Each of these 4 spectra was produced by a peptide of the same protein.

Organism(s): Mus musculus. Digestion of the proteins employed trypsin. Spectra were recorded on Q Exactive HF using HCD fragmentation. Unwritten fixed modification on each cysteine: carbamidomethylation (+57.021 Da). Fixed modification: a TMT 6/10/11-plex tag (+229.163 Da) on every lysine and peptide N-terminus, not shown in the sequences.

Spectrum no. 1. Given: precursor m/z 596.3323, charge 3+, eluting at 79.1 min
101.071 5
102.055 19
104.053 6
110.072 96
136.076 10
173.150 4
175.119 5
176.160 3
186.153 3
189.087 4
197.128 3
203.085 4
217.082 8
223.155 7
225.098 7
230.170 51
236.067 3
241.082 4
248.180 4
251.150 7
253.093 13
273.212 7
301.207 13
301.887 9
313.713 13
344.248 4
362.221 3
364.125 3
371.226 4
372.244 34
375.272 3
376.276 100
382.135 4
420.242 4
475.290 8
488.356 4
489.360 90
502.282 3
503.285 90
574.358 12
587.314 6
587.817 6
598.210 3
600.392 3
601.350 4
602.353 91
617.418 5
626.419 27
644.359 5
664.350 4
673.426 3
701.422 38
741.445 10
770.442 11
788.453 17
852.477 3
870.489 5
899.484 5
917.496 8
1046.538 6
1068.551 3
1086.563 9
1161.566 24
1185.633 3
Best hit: AAMVVSEEDHLK (99%)
Explained peaks:
101.071 5 unknown
102.055 19 E immonium
104.053 6 M immonium
110.072 96 H immonium
136.076 10 unknown
173.150 4 unknown
175.119 5 unknown
176.160 3 unknown
186.153 3 unknown
189.087 4 int(SE-CO)
197.128 3 unknown
203.085 4 int(AM)
217.082 8 int(SE)
223.155 7 int(HL-CO)
225.098 7 int(DH-CO)
230.170 51 cleaved tag
236.067 3 unknown
241.082 4 unknown
248.180 4 unknown
251.150 7 int(HL)
253.093 13 int(DH)
273.212 7 a1
301.207 13 b1
301.887 9 unknown
313.713 13 y3++
344.248 4 a2
362.221 3 y4-H2O++
364.125 3 int(EDH-H2O)
371.226 4 y4++
372.244 34 b2
375.272 3 unknown
376.276 100 y1
382.135 4 int(EDH)
420.242 4 unknown
475.290 8 a3
488.356 4 unknown
489.360 90 y2
502.282 3 unknown
503.285 90 b3
574.358 12 a4
587.314 6 unknown
587.817 6 unknown
598.210 3 unknown
600.392 3 unknown
601.350 4 unknown
602.353 91 b4
617.418 5 unknown
626.419 27 y3
644.359 5 unknown
664.350 4 unknown
673.426 3 a5
701.422 38 b5
741.445 10 y4
770.442 11 b6-H2O
788.453 17 b6
852.477 3 y5-H2O
870.489 5 y5
899.484 5 b7-H2O
917.496 8 b7
1046.538 6 b8
1068.551 3 y7-H2O
1086.563 9 y7
1161.566 24 b9
1185.633 3 y8

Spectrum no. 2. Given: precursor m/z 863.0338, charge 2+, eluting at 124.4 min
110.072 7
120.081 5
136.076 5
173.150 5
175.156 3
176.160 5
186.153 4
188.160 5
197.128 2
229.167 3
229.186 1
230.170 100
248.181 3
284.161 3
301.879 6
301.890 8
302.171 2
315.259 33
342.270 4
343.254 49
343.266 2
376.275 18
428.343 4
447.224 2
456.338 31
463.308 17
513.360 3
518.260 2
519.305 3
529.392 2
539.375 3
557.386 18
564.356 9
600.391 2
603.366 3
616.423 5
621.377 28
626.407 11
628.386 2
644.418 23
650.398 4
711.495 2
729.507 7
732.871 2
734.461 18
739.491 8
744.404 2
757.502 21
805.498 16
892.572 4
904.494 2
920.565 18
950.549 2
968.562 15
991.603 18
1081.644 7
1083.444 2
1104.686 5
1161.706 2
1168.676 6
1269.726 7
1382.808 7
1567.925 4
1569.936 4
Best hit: ILTSLYALGTSK (99%)
Explained peaks:
110.072 7 unknown
120.081 5 unknown
136.076 5 Y immonium
173.150 5 unknown
175.156 3 unknown
176.160 5 unknown
186.153 4 unknown
188.160 5 unknown
197.128 2 unknown
229.167 3 unknown
229.186 1 unknown
230.170 100 cleaved tag
248.181 3 unknown
284.161 3 int(LTS-H2O)
301.879 6 unknown
301.890 8 unknown
302.171 2 int(LTS)
315.259 33 a1
342.270 4 unknown
343.254 49 b1
343.266 2 unknown
376.275 18 y1
428.343 4 a2
447.224 2 unknown
456.338 31 b2
463.308 17 y2
513.360 3 unknown
518.260 2 unknown
519.305 3 unknown
529.392 2 a3
539.375 3 b3-H2O
557.386 18 b3
564.356 9 y3
600.391 2 unknown
603.366 3 y4-H2O
616.423 5 a4
621.377 28 y4
626.407 11 b4-H2O
628.386 2 unknown
644.418 23 b4
650.398 4 unknown
711.495 2 unknown
729.507 7 a5
732.871 2 unknown
734.461 18 y5
739.491 8 b5-H2O
744.404 2 unknown
757.502 21 b5
805.498 16 y6
892.572 4 a6
904.494 2 unknown
920.565 18 b6
950.549 2 y7-H2O
968.562 15 y7
991.603 18 b7
1081.644 7 y8
1083.444 2 unknown
1104.686 5 b8
1161.706 2 b9
1168.676 6 y9
1269.726 7 y10
1382.808 7 y11
1567.925 4 unknown
1569.936 4 unknown

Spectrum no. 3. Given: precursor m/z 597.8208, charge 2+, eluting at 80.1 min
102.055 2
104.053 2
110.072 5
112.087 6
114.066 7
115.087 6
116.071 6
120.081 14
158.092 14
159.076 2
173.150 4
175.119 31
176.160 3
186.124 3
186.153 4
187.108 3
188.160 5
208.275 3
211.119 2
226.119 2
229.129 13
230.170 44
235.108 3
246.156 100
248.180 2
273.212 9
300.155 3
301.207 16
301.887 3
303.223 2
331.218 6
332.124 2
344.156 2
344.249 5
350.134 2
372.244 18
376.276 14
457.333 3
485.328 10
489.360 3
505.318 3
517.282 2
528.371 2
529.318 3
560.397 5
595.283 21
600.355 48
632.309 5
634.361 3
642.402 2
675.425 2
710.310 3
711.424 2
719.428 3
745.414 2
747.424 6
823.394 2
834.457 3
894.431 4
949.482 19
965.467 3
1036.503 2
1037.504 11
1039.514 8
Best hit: AALDFSDAR (99%)
Explained peaks:
102.055 2 unknown
104.053 2 unknown
110.072 5 unknown
112.087 6 R-NH3 immonium
114.066 7 unknown
115.087 6 unknown
116.071 6 unknown
120.081 14 F immonium
158.092 14 y1-NH3
159.076 2 unknown
173.150 4 unknown
175.119 31 y1
176.160 3 unknown
186.124 3 unknown
186.153 4 unknown
187.108 3 unknown
188.160 5 unknown
208.275 3 unknown
211.119 2 unknown
226.119 2 unknown
229.129 13 y2-NH3
230.170 44 cleaved tag
235.108 3 int(FS)
246.156 100 y2
248.180 2 unknown
273.212 9 a1
300.155 3 int(ALD)
301.207 16 b1
301.887 3 unknown
303.223 2 unknown
331.218 6 unknown
332.124 2 int(DFS-H2O)
344.156 2 y3-NH3
344.249 5 a2
350.134 2 int(DFS)
372.244 18 b2
376.276 14 unknown
457.333 3 a3
485.328 10 b3
489.360 3 unknown
505.318 3 unknown
517.282 2 unknown
528.371 2 unknown
529.318 3 unknown
560.397 5 unknown
595.283 21 y5
600.355 48 b4
632.309 5 unknown
634.361 3 unknown
642.402 2 unknown
675.425 2 unknown
710.310 3 y6
711.424 2 unknown
719.428 3 a5
745.414 2 unknown
747.424 6 b5
823.394 2 y7
834.457 3 b6
894.431 4 y8
949.482 19 b7
965.467 3 unknown
1036.503 2 unknown
1037.504 11 unknown
1039.514 8 unknown

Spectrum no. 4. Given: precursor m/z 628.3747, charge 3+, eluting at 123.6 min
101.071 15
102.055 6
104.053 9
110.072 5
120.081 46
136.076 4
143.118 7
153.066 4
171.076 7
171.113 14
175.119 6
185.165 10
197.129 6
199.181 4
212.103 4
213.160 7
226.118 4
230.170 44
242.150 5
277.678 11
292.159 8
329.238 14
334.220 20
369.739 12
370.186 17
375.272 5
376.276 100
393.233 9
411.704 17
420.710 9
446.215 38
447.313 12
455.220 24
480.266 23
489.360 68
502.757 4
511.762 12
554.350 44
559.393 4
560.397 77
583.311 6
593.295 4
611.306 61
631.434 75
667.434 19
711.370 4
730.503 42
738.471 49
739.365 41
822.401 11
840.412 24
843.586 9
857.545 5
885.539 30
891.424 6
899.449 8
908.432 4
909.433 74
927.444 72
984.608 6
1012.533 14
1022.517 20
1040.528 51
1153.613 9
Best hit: YSMQTSLIVAALK (99%)
Explained peaks:
101.071 15 Q immonium
102.055 6 unknown
104.053 9 M immonium
110.072 5 unknown
120.081 46 unknown
136.076 4 Y immonium
143.118 7 int(VA-CO)
153.066 4 unknown
171.076 7 unknown
171.113 14 int(VA)
175.119 6 unknown
185.165 10 int(IV-CO)
197.129 6 unknown
199.181 4 unknown
212.103 4 unknown
213.160 7 int(IV)
226.118 4 unknown
230.170 44 cleaved tag
242.150 5 int(VAA)
277.678 11 unknown
292.159 8 unknown
329.238 14 unknown
334.220 20 unknown
369.739 12 unknown
370.186 17 unknown
375.272 5 unknown
376.276 100 y1
393.233 9 b1
411.704 17 unknown
420.710 9 unknown
446.215 38 unknown
447.313 12 unknown
455.220 24 unknown
480.266 23 b2
489.360 68 y2
502.757 4 unknown
511.762 12 unknown
554.350 44 unknown
559.393 4 unknown
560.397 77 y3
583.311 6 a3
593.295 4 b3-H2O
611.306 61 b3
631.434 75 y4
667.434 19 unknown
711.370 4 a4
730.503 42 y5
738.471 49 unknown
739.365 41 b4
822.401 11 b5-H2O
840.412 24 b5
843.586 9 y6
857.545 5 unknown
885.539 30 unknown
891.424 6 unknown
899.449 8 a6
908.432 4 unknown
909.433 74 b6-H2O
927.444 72 b6
984.608 6 unknown
1012.533 14 a7
1022.517 20 b7-H2O
1040.528 51 b7
1153.613 9 b8

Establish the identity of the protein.
Ryanodine receptor 2 (Ryr2, E9Q401).